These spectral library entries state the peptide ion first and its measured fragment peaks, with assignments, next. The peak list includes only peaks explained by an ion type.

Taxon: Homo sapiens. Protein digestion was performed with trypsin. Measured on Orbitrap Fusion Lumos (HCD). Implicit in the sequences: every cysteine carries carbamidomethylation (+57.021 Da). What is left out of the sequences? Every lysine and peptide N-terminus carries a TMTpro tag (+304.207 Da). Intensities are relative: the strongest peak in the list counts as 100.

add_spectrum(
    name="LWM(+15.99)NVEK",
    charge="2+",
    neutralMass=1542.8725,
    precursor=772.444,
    ms2={
    305.214: (10.4, "whole tag"),
    390.303: (10.8, "a1"),
    418.298: (32.8, "b1"),
    451.320: (14.6, "y1"),
    562.351: (1.7, "y2-H2O"),
    576.383: (9.5, "a2"),
    580.362: (15.1, "y2"),
    604.378: (12.0, "b2"),
    679.431: (5.2, "y3"),
    687.415: (4.5, "b3-CH4SO"),
    740.445: (100.0, "prec-CH4SO^2"),
    751.413: (3.1, "b3"),
    763.931: (2.4, "prec-NH3^2"),
    776.449: (1.6, "y4-NH3"),
    793.474: (11.0, "y4"),
    801.458: (5.1, "b4-CH4SO"),
    865.456: (3.4, "b4"),
    876.511: (13.0, "y5-CH4SO"),
    900.526: (8.1, "b5-CH4SO"),
    936.528: (1.6, "a5"),
    940.510: (3.0, "y5"),
    946.519: (1.4, "b5-H2O"),
    964.525: (4.3, "b5"),
    1029.569: (8.8, "b6-CH4SO"),
    1062.590: (17.9, "y6-CH4SO"),
    1093.569: (4.9, "b6"),
    1126.588: (7.3, "y6")
}
)
Confidence in the match: confident

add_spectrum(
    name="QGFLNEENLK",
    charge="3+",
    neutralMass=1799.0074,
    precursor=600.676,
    ms2={
    120.081: (22.8, "Imm-F"),
    200.139: (5.1, "LN-CO internal"),
    216.098: (4.3, "NE-CO internal"),
    226.082: (10.5, "NE-H2O internal"),
    228.134: (7.2, "LN internal"),
    231.097: (3.7, "EE-CO internal"),
    241.082: (3.6, "EE-H2O internal"),
    244.093: (9.6, "NE internal"),
    259.092: (3.4, "EE internal"),
    305.214: (15.4, "whole tag"),
    355.124: (3.7, "NEE-H2O internal"),
    357.176: (2.0, "LNE internal"),
    373.136: (3.7, "NEE internal"),
    433.273: (16.8, "b1"),
    451.320: (100.0, "y1"),
    490.295: (37.1, "b2"),
    564.404: (24.2, "y2"),
    609.368: (18.1, "a3"),
    637.363: (70.2, "b3"),
    661.421: (8.4, "y3-NH3"),
    678.447: (22.7, "y3"),
    722.451: (3.8, "a4"),
    750.447: (33.5, "b4"),
    790.464: (4.1, "y4-NH3"),
    807.490: (9.0, "y4"),
    864.490: (14.6, "b5"),
    919.508: (3.2, "y5-NH3"),
    993.532: (6.9, "b6"),
    1122.573: (3.4, "b7"),
    1236.618: (4.2, "b8")
}
)
Confidence in the match: confident

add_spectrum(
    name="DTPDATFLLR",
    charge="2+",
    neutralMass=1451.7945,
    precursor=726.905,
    ms2={
    120.081: (18.6, "Imm-F"),
    158.093: (6.1, "y1-NH3"),
    175.119: (66.4, "y1"),
    271.177: (7.0, "y2-NH3"),
    288.203: (4.9, "y2"),
    305.214: (9.1, "whole tag"),
    384.261: (4.9, "y3-NH3"),
    401.287: (2.9, "y3"),
    420.242: (31.5, "b1"),
    493.295: (2.5, "a2"),
    521.290: (15.7, "b2"),
    548.356: (4.0, "y4"),
    649.402: (3.9, "y5"),
    717.899: (18.6, "prec-H2O^2"),
    720.441: (94.8, "y6"),
    733.369: (30.3, "b4"),
    804.407: (10.4, "b5"),
    818.443: (3.4, "y7-NH3"),
    887.443: (16.7, "b6-H2O"),
    905.454: (17.9, "b6"),
    932.520: (27.4, "y8"),
    1015.556: (4.5, "y9-H2O"),
    1024.527: (3.6, "a7"),
    1033.567: (100.0, "y9"),
    1034.507: (3.4, "b7-H2O"),
    1052.522: (20.1, "b7"),
    1137.609: (3.3, "a8"),
    1165.606: (15.1, "b8")
}
)
Confidence in the match: confident

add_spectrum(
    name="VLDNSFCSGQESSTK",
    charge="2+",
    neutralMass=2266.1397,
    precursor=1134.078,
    ms2={
    305.214: (60.7, "whole tag"),
    376.287: (31.1, "a1"),
    404.283: (94.1, "b1"),
    451.320: (53.1, "y1"),
    517.367: (46.3, "b2"),
    632.394: (100.0, "b3"),
    726.432: (52.1, "y4"),
    746.437: (44.6, "b4"),
    833.469: (29.4, "b5"),
    855.472: (43.6, "y5"),
    1125.563: (53.7, "prec-NH3^2"),
    1127.588: (44.6, "y8"),
    1521.716: (27.2, "y11"),
    1635.754: (56.9, "y12")
}
)
Confidence in the match: confident